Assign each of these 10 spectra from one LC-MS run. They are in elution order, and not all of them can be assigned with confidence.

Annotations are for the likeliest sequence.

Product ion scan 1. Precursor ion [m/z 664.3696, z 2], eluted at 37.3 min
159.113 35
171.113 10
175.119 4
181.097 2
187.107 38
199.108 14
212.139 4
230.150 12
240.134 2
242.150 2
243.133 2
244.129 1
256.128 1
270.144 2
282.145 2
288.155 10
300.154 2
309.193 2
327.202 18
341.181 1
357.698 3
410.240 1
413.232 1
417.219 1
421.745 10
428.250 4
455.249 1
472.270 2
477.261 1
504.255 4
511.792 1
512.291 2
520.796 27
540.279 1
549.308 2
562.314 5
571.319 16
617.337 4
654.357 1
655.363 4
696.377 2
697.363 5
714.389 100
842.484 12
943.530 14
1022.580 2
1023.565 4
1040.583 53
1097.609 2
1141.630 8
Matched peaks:
175.119,y1
417.219,y3
504.255,y4
617.337,y5
714.389,y6
357.698,y6++
842.484,y7
421.745,y7++
943.530,y8
472.270,y8++
1040.583,y9
520.796,y9++
1141.630,y10
571.319,y10++
187.107,b2
288.155,b3
696.377,y6-H2O
697.363,y6-NH3
413.232,y7-NH3++
1022.580,y9-H2O
1023.565,y9-NH3
511.792,y9-H2O++
562.314,y10-H2O++
270.144,b3-H2O
159.113,a2
655.363,prec-H2O++
171.113,int(TP-CO)
181.097,int(TP-H2O)
199.108,int(TP)
212.139,int(TK-H2O)
230.150,int(TK)
282.145,int(TPT-H2O)
300.154,int(TPT)
309.193,int(PTK-H2O)
327.202,int(PTK)
428.250,int(TPTK)
540.279,int(PLSNQ)
Matches: {"SVTPTKPLSNQR": 0.99}
Mass error: -0.7 ppm
Protein match: Fused malic enzyme oxidoreductase phosphotransacetylase (maeB1, Q1LIV8)
Location: 125-136

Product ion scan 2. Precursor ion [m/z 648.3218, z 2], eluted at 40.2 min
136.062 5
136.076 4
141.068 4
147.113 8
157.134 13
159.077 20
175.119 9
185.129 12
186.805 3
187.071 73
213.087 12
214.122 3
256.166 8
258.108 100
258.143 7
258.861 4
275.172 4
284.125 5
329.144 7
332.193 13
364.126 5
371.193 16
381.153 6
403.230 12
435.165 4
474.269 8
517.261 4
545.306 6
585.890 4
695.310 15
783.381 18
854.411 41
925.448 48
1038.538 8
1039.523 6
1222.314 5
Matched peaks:
175.119,y1
854.411,y7
925.448,y8
1038.538,y9
187.071,b2
258.108,b3
371.193,b4
159.077,a2
157.134,int(AI-CO)
185.129,int(AI)
256.166,int(AAI)
136.076,immonium Y
Matches: {"DAAIATSGDYRR": 0.65}

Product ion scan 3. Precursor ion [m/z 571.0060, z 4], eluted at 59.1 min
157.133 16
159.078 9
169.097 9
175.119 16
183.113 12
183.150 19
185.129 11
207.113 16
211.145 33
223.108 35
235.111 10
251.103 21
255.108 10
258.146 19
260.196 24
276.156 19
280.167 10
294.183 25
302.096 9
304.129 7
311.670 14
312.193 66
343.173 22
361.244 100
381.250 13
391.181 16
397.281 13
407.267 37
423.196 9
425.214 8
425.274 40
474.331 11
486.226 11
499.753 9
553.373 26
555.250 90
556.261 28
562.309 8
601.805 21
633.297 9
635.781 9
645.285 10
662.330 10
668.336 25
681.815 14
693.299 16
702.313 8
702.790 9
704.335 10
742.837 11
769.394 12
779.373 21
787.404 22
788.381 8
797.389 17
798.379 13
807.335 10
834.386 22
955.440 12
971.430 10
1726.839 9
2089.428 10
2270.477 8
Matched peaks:
276.156,y2
391.181,y3
662.330,y6
834.386,y8
971.430,y9
486.226,y9++
635.781,y12++
693.299,y13++
807.335,y15++
343.173,b3
555.250,b5
668.336,b6
797.389,b7
258.146,y2-H2O
255.108,b2-NH3
423.196,b4-NH3
779.373,b7-H2O
Matches: {"DRAPDLEVDGE(-h2o)MHGDSALDEK": 0.60, "DRAPDLEVD(-h2o)GEMHGDSALDEK": 0.20}
Protein match: Fused malic enzyme oxidoreductase phosphotransacetylase (maeB1, Q1LIV8)
Location: 760-780

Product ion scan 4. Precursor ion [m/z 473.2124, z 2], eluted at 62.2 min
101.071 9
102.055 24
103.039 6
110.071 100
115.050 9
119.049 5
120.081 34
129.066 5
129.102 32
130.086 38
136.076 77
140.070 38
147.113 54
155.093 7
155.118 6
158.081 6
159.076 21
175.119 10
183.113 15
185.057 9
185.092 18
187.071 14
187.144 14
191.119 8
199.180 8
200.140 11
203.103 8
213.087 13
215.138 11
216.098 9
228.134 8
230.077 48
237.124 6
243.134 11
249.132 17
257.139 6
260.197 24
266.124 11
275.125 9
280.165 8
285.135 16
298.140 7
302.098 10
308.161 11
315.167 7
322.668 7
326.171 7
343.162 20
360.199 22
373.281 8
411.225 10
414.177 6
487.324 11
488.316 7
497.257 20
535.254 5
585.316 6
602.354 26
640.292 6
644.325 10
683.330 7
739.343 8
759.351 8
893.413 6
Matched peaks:
175.119,y1
360.199,y3
497.257,y4
249.132,y4++
644.325,y5
322.668,y5++
759.351,y6
187.071,b2
302.098,b3
159.076,a2
101.071,immonium Q
110.071,immonium H
120.081,immonium F
Matches: {"DADFHGQR": 0.65}

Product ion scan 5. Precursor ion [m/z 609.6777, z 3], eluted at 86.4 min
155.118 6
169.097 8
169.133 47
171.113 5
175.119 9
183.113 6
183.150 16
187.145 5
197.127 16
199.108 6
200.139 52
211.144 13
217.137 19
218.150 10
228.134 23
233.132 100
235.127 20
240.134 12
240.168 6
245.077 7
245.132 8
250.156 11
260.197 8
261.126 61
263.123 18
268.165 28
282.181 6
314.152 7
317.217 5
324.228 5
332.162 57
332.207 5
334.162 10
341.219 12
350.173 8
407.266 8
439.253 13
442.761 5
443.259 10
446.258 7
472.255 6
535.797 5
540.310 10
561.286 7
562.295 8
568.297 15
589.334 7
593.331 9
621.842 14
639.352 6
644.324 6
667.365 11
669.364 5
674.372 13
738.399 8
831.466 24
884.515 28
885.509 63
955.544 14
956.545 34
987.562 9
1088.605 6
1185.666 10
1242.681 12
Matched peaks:
175.119,y1
589.334,y5
831.466,y7
987.562,y9
1088.605,y10
1185.666,y11
593.331,y11++
1242.681,y12
621.842,y12++
228.134,b2
341.219,b3
472.255,b4
535.797,y10-H2O++
200.139,a2
Matches: {"NILMIGPTGVGK(cam)TEIAR": 0.70}

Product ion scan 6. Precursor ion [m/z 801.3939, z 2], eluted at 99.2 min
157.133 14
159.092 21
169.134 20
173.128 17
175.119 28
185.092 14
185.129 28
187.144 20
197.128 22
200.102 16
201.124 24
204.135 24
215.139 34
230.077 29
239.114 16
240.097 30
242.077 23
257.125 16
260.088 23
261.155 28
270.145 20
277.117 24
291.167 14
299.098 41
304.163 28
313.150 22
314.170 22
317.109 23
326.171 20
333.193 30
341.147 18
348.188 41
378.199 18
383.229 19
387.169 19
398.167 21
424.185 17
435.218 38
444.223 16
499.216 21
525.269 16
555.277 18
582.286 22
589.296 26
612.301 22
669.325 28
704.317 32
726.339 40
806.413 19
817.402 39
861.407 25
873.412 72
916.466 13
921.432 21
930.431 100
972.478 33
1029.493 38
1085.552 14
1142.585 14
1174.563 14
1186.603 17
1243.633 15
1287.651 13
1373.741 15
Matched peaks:
204.135,y1
261.155,y2
348.188,y3
435.218,y4
582.286,y5
669.325,y6
726.339,y7
873.412,y8
930.431,y9
1029.493,y10
1142.585,y11
1243.633,y12
260.088,b3
242.077,b3-H2O
341.147,b4-H2O
555.277,b6-H2O
304.163,int(VGF)
Matches: {"GDSVTLVGFGSFSSGK(cam)": 0.70}

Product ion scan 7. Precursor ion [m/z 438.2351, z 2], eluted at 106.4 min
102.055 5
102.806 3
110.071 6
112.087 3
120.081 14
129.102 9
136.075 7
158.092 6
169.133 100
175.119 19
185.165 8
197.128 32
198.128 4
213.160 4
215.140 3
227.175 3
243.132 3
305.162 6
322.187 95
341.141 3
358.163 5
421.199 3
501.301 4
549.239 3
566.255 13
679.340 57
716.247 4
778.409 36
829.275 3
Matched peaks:
175.119,y1
322.187,y2
566.255,y4
679.340,y5
778.409,y6
197.128,b2
158.092,y1-NH3
305.162,y2-NH3
169.133,a2
185.165,int(VI-CO)
213.160,int(VI)
215.140,int(IE-CO)
243.132,int(IE)
358.163,int(IED)
102.055,immonium E
112.087,immonium R-NH3
120.081,immonium F
Matches: {"PVIEDFR": 0.99}
Mass error: +0.9 ppm
Protein match: Glutathione S-transferase (h, Q1LKD5)
Location: 54-60

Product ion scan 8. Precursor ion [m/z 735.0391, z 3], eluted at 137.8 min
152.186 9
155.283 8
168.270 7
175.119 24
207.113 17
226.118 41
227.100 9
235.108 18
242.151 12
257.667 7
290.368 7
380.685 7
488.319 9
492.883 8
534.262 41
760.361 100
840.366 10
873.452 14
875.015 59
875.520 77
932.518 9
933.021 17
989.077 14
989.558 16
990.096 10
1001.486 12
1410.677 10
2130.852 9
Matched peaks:
175.119,y1
534.262,y4
760.361,y6
380.685,y6++
873.452,y7
235.108,b2
207.113,a2
242.151,int(LQ)
Matches: {"SFLSQVN(deam)GSPALQLPEPFDR": 0.80}

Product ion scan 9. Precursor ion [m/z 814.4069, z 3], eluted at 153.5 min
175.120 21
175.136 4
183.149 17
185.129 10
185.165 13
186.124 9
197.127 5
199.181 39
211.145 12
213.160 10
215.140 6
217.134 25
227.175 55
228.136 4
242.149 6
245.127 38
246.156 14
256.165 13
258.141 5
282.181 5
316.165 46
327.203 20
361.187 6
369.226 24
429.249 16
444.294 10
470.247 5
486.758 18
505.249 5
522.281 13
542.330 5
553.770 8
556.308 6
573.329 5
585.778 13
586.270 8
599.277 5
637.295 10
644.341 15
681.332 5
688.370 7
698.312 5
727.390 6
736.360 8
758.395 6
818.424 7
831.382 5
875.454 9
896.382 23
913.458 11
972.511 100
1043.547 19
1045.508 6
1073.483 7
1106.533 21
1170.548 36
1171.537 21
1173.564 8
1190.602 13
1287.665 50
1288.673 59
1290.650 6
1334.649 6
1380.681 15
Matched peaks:
175.120,y1
369.226,y3
727.390,y6
913.458,y8
1073.483,y9
1170.548,y10
585.778,y10++
1380.681,y12
256.165,b3
327.203,b4
573.329,b6
688.370,b7
Matches: {"AALAFVDMEIPLPC(cam)GENMLPPR": 0.99}
Mass error: +1.5 ppm
Protein match: Protein-L-isoaspartate O-methyltransferase (pcm, Q1LJU4)
Location: 43-64

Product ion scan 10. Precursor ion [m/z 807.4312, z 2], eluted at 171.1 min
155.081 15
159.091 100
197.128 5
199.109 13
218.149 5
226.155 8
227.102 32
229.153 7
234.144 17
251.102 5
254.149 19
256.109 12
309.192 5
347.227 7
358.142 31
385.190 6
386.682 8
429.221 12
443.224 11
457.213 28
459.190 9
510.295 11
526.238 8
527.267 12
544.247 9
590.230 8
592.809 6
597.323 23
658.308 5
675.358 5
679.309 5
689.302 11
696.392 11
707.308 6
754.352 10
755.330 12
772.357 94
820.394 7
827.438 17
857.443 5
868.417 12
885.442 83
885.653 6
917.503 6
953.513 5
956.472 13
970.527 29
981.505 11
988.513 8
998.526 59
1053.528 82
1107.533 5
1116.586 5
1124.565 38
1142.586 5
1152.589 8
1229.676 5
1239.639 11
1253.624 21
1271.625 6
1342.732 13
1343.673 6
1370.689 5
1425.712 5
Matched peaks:
218.149,y2
675.358,y7
917.503,y9
1116.586,y11
1229.676,y12
155.081,b2
254.149,b3
385.190,b4
970.527,y10-H2O
1343.673,y13-NH3
1107.533,b11-H2O
226.155,a3
Matches: {"GPVMIQALEGESAIAK": 0.85}
Mass error: -1.0 ppm
Protein match: Nucleoside diphosphate kinase (ndk, Q1LLI7)
Location: 70-85

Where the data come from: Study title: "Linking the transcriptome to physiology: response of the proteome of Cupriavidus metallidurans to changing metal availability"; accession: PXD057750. organism=Cupriavidus metallidurans CH34. Experimental condition: medium: Tris-buffered mineral salt medium with sodium gluconate. Digested with trypsin. The instrument was Orbitrap Exploris 480, and the fragmentation method was HCD.